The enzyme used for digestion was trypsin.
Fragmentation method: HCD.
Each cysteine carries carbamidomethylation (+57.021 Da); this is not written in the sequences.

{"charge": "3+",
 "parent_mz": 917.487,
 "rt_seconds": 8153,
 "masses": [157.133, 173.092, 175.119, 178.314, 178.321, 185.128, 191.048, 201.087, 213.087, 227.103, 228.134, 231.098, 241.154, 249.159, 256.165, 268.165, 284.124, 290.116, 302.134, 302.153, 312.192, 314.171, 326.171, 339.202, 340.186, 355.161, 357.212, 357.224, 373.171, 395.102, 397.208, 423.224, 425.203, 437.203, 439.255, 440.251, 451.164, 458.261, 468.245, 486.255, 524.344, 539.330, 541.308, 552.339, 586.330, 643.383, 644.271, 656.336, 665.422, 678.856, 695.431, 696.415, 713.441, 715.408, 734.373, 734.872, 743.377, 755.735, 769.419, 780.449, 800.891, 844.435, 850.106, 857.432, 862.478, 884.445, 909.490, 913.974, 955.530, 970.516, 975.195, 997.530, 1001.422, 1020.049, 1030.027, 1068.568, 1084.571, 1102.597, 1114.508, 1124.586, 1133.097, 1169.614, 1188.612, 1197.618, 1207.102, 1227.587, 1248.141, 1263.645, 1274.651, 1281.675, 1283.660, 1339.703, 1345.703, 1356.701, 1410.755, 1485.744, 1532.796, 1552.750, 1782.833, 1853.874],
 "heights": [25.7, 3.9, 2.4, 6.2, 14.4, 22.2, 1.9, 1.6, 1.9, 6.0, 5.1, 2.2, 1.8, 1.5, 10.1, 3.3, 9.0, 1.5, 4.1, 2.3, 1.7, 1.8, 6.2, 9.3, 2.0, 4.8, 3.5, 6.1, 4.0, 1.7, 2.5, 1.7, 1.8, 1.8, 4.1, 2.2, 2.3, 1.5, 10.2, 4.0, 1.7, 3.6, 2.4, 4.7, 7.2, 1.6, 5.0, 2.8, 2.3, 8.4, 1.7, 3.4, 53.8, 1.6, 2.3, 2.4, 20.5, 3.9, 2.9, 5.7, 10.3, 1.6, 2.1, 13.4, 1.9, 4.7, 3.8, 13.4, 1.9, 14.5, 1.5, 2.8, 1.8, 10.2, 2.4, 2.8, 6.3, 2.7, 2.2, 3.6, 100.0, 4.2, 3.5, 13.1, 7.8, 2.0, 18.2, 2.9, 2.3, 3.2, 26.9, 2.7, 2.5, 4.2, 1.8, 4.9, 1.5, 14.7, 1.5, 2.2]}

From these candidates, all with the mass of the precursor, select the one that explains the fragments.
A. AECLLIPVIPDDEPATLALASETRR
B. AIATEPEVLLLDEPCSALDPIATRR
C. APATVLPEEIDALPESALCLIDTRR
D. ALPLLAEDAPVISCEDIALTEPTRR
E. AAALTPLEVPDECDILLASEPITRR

AIATEPEVLLLDEPCSALDPIATRR, option B. Matched fragment ions of the b and y series: 2 for A, 21 for B, 2 for C, 4 for D and 1 for E.

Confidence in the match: secure, 99%
Fragment assignments:
| m/z | ion |
|---|---|
| 1133.097 | y20^2+ |
| 713.441 | y6 |
| 1283.660 | y23^2+ |
| 157.133 | a2 |
| 185.128 | b2 |
| 743.377 | y13^2+ |
| 1248.141 | y22^2+ |
| 970.516 | y17^2+ |
| 913.974 | y16^2+ |
| 857.432 | y15^2+ |
| 1197.618 | y21^2+ |
| 800.891 | y14^2+ |
| 1020.049 | y18^2+ |
| 468.245 | b5-H2O |
| 256.165 | b3 |
| 339.202 | b4-H2O |
| 284.124 | int. ATE-H2O |
| 678.856 | y12^2+ |
| 1084.571 | y19^2+ |
| 326.171 | int. PEV |
| 357.224 | y6^2+ |
| 227.103 | int. EP |
| 644.271 | int. PCSALD |
| 1485.744 | y13 |
| 552.339 | int. PEVLL |
| 1356.701 | y12 |
| 439.255 | int. PEVL |
| 302.134 | int. ATE |
| 486.255 | b5 |
| 173.092 | int. AT |
| 539.330 | int. PIATR |
| 1124.586 | y20-NH3^2+ |
| 357.212 | b4 |
| 1188.612 | y21-H2O^2+ |
| 696.415 | y6-NH3 |
| 397.208 | int. ALDP |
| 734.872 | y13-H2O^2+ isotope |
| 541.308 | y10-H2O^2+ |
| 175.119 | y1 |
| 734.373 | y13-H2O^2+ |
| 665.422 | int. PEVLLL |
| 1274.651 | y23-H2O^2+ |
| 231.098 | int. TE |
| 213.087 | int. DP |
| 695.431 | y6-H2O |
| 458.261 | a5 |